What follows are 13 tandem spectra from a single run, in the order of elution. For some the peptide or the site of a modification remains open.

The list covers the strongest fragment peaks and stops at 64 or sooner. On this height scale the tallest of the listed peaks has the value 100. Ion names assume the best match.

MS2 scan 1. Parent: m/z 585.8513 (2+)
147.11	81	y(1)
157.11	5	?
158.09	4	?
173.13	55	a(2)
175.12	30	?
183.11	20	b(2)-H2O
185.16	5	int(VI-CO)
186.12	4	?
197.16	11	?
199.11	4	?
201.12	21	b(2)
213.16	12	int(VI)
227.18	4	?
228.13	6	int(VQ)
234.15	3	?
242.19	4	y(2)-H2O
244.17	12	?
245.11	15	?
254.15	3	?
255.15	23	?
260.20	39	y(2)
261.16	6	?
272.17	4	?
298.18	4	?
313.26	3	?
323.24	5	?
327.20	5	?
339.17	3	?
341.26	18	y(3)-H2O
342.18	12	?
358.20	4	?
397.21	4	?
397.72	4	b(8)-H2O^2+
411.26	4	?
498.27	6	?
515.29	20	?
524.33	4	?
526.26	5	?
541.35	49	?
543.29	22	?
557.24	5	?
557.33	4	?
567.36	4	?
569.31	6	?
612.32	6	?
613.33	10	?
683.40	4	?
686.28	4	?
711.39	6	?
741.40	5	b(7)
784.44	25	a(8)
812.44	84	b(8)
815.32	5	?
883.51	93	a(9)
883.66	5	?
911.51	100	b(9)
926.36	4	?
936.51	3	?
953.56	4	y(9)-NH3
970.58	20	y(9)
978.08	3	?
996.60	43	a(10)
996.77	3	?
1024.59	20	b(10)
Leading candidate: TVQQRGAAVIK (prob. 0.99)
Precursor error: -0.0 ppm
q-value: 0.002

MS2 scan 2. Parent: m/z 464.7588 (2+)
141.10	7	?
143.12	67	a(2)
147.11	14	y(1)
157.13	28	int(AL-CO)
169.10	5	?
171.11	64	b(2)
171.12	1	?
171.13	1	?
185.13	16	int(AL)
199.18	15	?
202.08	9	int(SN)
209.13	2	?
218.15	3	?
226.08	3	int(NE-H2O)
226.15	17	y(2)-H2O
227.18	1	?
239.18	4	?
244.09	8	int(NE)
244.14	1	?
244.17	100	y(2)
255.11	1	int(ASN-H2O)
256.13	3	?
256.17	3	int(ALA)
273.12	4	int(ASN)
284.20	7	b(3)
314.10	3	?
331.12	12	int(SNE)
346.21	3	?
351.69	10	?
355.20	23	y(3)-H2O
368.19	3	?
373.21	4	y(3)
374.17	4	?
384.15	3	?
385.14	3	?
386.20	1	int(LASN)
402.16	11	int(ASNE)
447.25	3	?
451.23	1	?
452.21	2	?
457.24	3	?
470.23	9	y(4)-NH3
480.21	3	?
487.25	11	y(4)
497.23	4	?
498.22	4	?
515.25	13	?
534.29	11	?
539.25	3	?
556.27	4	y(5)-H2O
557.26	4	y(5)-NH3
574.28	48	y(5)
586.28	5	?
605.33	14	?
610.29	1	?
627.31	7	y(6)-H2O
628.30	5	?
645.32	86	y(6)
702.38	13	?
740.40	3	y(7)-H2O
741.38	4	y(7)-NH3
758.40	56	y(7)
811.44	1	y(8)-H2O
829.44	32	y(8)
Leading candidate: VALASNEPK (prob. 0.99)
Precursor error: +0.5 ppm
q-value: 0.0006

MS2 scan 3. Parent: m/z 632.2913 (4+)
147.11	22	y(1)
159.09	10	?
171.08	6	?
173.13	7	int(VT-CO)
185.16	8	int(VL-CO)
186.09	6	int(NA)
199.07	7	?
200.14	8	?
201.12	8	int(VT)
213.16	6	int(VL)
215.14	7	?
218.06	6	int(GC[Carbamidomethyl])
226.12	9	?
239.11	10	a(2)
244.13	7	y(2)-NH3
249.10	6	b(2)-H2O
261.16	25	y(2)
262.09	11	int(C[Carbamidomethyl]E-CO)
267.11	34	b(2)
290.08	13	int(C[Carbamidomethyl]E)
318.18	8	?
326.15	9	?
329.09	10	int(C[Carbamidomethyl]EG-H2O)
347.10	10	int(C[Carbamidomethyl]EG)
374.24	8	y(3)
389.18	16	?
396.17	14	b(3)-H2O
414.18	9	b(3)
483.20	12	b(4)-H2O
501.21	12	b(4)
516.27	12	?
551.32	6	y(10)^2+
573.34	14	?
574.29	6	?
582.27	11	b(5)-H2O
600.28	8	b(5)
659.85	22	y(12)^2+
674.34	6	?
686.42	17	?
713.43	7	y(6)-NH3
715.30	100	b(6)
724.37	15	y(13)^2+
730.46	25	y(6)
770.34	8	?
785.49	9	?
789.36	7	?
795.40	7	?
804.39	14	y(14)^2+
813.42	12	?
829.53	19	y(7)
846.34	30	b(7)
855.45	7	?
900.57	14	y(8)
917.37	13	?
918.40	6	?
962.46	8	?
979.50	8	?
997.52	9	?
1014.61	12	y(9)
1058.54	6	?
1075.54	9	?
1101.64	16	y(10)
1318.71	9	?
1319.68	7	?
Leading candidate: HEFSVDMAC[Carbamidomethyl]EGC[Carbamidomethyl]SNAVTRVLNK via the M+2 peak (prob. 0.99)
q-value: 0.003
Species: Equus caballus

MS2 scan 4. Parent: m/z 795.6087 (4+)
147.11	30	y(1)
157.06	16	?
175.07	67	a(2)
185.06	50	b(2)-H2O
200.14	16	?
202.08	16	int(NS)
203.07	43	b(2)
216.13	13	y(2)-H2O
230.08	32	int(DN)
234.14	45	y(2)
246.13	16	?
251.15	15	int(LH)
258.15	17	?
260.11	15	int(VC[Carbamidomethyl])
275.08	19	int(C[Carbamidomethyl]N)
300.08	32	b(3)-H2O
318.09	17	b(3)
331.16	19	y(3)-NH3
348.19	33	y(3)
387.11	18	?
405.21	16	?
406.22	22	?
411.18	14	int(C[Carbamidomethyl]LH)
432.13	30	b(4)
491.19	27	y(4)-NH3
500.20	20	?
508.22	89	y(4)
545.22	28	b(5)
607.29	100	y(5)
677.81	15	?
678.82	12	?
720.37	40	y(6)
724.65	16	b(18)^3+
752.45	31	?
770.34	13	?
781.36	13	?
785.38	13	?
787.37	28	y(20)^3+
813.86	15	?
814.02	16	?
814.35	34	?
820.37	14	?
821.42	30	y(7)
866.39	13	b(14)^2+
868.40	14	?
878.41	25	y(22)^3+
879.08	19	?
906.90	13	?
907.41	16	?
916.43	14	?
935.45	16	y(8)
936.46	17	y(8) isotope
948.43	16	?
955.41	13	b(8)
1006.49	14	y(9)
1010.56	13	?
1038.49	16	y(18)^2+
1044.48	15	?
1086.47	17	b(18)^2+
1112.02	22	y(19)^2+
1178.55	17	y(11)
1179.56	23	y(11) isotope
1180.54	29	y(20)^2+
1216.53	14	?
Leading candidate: DSDNLC[Carbamidomethyl]LHFNPRFN[Deamidated]MHGDANTIVC[Carbamidomethyl]NSK via the M+2 peak (prob. 0.50) or DSDNLC[Carbamidomethyl]LHFN[Deamidated]PRFNMHGDANTIVC[Carbamidomethyl]NSK via the M+2 peak (prob. 0.35)

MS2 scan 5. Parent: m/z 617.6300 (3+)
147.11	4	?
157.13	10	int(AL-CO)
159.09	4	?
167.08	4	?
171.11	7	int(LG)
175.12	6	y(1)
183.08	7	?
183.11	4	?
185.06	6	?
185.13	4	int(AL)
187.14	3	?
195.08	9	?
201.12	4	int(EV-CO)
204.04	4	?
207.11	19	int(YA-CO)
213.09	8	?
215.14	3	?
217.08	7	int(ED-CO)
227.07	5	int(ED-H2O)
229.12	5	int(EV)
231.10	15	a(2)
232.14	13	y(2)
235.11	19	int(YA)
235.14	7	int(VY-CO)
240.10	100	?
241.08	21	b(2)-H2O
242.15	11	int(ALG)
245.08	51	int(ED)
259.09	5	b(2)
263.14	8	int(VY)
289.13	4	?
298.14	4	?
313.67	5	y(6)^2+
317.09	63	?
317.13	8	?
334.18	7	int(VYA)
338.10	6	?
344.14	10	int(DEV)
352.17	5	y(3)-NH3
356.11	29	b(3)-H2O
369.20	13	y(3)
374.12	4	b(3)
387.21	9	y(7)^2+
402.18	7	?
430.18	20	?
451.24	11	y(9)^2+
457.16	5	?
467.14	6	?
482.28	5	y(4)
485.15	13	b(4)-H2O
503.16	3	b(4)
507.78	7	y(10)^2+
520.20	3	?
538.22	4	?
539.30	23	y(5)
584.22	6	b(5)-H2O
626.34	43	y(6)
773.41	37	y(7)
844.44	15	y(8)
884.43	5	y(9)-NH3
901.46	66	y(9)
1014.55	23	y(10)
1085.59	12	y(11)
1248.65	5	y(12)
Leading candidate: EEDEVYALGAFSGLHGR via the M+1 peak (prob. 0.99)
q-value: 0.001
Species: Equus caballus

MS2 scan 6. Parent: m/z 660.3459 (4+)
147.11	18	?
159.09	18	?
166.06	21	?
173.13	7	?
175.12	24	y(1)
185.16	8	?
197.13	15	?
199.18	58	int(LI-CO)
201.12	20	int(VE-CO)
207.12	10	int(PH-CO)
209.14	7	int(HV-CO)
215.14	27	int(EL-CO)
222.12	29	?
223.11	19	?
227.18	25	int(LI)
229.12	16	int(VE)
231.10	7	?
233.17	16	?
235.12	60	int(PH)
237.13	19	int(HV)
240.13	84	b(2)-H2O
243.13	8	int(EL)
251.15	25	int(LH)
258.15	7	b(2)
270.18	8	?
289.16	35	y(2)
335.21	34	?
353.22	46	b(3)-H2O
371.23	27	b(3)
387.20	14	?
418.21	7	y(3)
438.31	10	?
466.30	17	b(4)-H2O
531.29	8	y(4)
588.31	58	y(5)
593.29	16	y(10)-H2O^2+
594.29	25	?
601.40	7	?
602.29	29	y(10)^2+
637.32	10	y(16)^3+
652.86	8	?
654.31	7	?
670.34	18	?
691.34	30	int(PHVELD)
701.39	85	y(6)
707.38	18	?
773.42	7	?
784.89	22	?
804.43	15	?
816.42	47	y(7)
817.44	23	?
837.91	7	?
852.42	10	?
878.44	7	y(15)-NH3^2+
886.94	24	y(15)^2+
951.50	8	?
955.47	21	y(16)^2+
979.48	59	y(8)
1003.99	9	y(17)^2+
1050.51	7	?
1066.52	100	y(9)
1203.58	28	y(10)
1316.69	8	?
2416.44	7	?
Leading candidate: EKLIFPHVELDLHSYDLGIENR via the M+1 peak (prob. 0.99)
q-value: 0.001
Species: Equus caballus

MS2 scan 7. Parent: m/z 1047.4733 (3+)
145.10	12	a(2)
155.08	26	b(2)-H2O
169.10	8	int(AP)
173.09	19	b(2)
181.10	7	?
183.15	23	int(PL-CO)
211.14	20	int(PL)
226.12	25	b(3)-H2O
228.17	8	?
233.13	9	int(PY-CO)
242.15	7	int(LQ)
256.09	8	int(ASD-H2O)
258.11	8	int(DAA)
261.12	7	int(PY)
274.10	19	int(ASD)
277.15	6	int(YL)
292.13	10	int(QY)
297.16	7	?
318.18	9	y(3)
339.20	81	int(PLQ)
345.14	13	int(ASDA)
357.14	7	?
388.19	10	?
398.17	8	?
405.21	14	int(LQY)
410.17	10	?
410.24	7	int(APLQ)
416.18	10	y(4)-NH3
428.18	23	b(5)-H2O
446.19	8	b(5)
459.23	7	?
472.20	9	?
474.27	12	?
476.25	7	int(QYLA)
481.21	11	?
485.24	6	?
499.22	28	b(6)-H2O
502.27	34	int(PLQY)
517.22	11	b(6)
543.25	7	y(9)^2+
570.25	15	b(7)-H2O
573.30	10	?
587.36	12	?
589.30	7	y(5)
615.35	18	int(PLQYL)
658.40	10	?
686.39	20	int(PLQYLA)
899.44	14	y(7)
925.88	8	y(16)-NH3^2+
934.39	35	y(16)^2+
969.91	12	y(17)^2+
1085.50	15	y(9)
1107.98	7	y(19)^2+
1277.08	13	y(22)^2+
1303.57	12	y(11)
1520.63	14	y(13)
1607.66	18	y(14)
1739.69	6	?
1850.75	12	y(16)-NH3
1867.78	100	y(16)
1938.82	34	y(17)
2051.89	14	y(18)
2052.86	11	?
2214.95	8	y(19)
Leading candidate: ATASDAAPLQYLAPYSGC[Carbamidomethyl]SMGEYFRDNGK (prob. 0.99)
Precursor error: -1.1 ppm
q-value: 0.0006

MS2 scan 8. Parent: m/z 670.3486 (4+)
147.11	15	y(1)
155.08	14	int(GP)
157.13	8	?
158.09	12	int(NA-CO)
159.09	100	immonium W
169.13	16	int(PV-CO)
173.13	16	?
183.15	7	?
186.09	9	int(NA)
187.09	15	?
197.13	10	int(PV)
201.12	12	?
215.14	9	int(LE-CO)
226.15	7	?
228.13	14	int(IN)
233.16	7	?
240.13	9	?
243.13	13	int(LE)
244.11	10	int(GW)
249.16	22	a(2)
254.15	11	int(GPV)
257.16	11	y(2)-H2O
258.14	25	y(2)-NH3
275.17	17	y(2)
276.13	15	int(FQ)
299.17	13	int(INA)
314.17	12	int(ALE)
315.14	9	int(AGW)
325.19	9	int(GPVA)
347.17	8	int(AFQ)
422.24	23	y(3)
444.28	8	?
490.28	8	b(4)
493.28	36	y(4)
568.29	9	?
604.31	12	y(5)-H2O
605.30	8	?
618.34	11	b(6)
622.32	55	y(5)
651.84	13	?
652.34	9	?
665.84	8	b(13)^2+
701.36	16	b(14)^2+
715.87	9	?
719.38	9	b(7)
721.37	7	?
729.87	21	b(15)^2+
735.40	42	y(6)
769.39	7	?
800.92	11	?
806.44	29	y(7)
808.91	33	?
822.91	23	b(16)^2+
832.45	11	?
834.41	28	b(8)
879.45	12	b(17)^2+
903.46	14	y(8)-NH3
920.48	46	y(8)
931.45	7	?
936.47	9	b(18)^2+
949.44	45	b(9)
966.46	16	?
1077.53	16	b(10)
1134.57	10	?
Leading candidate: LYGRGATDDKGPVAGWINALEAFQK via the M+1 peak (prob. 0.99)
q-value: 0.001

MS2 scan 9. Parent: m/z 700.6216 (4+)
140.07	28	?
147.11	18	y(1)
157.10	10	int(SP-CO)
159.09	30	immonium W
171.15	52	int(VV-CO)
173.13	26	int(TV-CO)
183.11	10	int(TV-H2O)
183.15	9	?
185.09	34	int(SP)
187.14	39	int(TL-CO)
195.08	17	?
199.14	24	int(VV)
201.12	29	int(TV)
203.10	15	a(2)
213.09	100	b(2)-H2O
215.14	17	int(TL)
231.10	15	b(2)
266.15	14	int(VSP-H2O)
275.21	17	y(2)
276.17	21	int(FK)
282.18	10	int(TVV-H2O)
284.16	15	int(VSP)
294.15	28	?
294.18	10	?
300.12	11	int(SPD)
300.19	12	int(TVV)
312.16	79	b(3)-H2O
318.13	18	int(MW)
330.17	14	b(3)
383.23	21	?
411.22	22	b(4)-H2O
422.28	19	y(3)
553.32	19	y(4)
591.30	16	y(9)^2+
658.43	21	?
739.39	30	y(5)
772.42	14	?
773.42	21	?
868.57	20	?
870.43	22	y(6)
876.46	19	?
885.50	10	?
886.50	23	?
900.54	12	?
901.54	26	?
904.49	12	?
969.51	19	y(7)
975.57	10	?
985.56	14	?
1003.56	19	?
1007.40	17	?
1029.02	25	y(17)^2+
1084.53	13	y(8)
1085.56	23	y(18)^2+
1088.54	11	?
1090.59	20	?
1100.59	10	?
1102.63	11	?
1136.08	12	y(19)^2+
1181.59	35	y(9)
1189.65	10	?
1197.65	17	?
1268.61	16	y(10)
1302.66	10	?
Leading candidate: ETVVVTLFSRTPTVSPDVMWMFKK via the M+1 peak (prob. 0.99)
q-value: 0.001

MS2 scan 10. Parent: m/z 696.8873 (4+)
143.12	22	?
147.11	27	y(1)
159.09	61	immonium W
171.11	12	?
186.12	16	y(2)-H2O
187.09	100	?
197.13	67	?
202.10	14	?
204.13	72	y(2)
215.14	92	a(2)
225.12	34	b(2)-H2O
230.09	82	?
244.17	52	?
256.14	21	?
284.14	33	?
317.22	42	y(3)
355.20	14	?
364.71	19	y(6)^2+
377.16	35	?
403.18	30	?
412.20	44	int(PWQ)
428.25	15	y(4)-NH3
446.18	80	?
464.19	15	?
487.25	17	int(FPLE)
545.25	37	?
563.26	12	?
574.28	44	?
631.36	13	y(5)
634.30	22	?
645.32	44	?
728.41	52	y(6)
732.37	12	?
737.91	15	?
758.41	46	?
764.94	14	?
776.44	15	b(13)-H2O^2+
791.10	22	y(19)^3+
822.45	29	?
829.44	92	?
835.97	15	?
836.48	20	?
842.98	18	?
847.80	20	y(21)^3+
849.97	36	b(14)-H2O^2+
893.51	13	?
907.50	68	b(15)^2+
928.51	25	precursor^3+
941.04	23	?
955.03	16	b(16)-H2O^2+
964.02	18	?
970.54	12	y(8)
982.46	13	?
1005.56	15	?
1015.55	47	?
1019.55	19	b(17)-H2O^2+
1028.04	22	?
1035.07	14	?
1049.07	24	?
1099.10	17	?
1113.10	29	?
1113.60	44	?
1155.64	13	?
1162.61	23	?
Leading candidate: ELGLDQDRIIIRFFPLEPWQIGK via the M+1 peak (prob. 0.90)
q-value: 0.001
Species: Equus caballus

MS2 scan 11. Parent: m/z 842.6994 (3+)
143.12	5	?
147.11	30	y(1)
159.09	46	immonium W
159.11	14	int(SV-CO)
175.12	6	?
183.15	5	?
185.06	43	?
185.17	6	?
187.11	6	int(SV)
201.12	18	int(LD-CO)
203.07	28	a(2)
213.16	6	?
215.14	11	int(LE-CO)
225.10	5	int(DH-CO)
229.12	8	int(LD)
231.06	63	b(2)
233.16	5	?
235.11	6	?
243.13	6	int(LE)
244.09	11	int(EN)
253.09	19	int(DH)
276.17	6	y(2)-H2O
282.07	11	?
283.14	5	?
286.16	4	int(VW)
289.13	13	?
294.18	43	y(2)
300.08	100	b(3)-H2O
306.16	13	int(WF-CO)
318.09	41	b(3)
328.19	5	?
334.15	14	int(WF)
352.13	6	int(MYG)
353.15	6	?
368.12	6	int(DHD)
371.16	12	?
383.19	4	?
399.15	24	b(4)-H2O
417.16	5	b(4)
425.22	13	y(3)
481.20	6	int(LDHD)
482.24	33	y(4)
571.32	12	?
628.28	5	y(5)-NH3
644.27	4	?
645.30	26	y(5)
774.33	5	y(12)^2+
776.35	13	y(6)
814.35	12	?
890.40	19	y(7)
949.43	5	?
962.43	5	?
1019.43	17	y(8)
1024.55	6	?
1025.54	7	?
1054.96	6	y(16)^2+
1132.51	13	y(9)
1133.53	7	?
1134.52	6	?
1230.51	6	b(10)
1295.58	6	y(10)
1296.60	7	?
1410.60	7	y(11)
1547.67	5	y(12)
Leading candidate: DDSVWFLDHDYLENMYGMFK via the M+1 peak (prob. 0.99)
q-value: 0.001
Species: Equus caballus

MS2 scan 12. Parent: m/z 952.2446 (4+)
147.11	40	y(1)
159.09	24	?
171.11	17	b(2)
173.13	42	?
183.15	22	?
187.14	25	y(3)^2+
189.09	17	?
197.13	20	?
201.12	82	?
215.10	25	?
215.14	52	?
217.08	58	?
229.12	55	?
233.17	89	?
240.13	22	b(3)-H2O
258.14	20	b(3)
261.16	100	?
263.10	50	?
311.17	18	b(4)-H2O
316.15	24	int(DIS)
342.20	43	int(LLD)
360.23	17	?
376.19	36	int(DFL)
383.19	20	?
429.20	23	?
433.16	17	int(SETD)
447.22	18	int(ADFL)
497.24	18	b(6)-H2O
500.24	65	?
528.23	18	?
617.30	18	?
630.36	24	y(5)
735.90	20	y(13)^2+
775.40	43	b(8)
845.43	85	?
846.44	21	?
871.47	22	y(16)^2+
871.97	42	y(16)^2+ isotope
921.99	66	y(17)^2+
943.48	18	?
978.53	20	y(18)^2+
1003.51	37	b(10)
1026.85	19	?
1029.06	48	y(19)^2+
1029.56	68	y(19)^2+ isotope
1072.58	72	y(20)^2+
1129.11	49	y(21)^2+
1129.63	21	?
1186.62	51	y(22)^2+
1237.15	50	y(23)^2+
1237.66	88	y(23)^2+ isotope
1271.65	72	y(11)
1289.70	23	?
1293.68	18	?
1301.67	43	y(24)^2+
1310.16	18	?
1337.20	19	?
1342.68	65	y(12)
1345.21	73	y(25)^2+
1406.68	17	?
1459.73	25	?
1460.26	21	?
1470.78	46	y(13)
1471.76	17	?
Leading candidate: LGSAADFLLDISETDLSTLTASIKAPSGRDEPC[Carbamidomethyl]LLK via the M+1 peak (prob. 0.99)
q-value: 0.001
Species: Equus caballus

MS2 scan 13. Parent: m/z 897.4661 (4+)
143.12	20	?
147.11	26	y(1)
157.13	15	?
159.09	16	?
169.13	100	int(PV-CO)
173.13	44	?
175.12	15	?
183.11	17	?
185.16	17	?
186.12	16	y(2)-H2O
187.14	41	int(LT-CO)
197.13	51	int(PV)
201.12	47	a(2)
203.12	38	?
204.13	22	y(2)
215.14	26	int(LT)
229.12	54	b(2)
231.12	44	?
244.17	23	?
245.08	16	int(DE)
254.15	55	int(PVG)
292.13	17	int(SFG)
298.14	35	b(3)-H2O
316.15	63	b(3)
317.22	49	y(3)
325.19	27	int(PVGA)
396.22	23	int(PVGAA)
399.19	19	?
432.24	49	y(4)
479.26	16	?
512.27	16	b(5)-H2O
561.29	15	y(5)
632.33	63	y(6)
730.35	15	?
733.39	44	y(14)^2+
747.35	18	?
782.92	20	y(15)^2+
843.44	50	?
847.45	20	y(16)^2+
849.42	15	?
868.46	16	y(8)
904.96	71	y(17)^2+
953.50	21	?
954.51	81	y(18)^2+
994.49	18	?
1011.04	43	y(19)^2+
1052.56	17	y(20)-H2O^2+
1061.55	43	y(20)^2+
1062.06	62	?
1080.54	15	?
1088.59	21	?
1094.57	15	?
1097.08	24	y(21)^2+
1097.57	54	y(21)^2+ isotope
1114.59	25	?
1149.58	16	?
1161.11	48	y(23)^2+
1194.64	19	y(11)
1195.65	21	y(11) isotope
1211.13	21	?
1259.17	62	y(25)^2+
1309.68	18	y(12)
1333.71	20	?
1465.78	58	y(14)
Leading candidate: LDSLTTSFGFPVGAATLVDEVGVDVARHVAEDLGK via the M+1 peak (prob. 0.99)
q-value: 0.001

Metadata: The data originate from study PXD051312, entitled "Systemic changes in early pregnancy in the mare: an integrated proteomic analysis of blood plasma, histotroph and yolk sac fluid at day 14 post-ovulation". Material from Equus caballus was analysed. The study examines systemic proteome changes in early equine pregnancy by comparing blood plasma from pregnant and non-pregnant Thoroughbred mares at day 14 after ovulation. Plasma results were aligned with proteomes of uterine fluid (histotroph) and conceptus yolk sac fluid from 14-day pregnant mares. Proteolytic enzyme: trypsin. The fragmentation method was HCD.